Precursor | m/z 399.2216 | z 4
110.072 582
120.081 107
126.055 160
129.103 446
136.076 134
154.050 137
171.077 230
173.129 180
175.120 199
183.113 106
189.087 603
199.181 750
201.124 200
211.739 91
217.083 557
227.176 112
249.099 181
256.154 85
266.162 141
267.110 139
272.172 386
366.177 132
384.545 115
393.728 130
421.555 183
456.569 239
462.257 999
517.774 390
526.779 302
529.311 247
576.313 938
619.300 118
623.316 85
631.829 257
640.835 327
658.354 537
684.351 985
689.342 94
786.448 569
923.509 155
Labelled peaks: none made
Peptide matches: no reliable match

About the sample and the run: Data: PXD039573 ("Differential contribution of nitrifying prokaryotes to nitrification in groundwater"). Experimental condition: material: groundwater filter biomass (0.2 µm); setting: karstic carbonate rock aquifer groundwater; extract: phenol-chloroform protein extract, in-gel tryptic digest. Proteins were digested with trypsin. Spectra were acquired by HCD fragmentation; the instrument was Q Exactive HF.